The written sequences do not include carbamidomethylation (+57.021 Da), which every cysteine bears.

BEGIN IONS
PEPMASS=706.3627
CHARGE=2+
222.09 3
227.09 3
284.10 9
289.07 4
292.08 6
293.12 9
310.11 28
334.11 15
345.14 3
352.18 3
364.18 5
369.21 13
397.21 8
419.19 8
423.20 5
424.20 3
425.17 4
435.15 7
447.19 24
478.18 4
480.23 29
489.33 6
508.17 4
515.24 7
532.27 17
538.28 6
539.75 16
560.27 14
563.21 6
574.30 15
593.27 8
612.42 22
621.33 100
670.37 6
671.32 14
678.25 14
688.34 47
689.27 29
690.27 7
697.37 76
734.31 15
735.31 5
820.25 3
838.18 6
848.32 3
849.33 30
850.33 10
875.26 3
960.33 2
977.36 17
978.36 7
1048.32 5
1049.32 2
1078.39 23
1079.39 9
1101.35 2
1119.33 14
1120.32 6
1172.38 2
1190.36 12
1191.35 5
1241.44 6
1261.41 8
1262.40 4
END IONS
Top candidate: AVYTQDCPLAAAK(+4), probability 0.99
Modifications: a SILAC label on K13 | Monoisotopic mass: 1410.7115 Da | Mass error: -0.5 ppm | Explained intensity: 66% | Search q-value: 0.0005 | Protein match: Alanine--tRNA ligase, cytoplasmic (AARS1, P49588) | Organism: Homo sapiens
Peak assignments: 222.09 (y2); 293.12 (y3); 334.11 (b3); 364.18 (y4); 425.17 (y8++); 435.15 (b4); 480.23 (y9-H2O++); 489.33 (y9++); 539.75 (y10++); 563.21 (b5); 574.30 (y6); 612.42 (y11-H2O++); 621.33 (y11++); 671.32 (y12++); 678.25 (b6); 697.37 (prec-H2O++); 734.31 (y7); 735.31 (y7 isotope); 820.25 (b7-H2O); 838.18 (b7); 849.33 (y8); 850.33 (y8 isotope); 960.33 (y9-NH3); 977.36 (y9); 978.36 (y9 isotope); 1048.32 (b9); 1049.32 (b9 isotope); 1078.39 (y10); 1079.39 (y10 isotope); 1101.35 (b10-H2O); 1119.33 (b10); 1120.32 (b10 isotope); 1172.38 (b11-H2O); 1190.36 (b11); 1191.35 (b11 isotope); 1241.44 (y11); 1261.41 (b12); 1262.40 (b12 isotope)

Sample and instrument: The sample was obtained from Homo sapiens. SILAC-labelled 293T cells transfected with tagged constructs; streptavidin affinity purification; pooled samples on SDS-PAGE, in-gel trypsin digestion; nanoLC C18 reversed phase, Orbitrap Velos Pro, data-dependent Top20 CID. Recorded for this sample: strain: 293T; material: cell lysate; extract: streptavidin affinity purification. The enzyme used for digestion was trypsin. Analysis was carried out on LTQ Orbitrap Velos. Fragment tolerance: 0.5 m/z.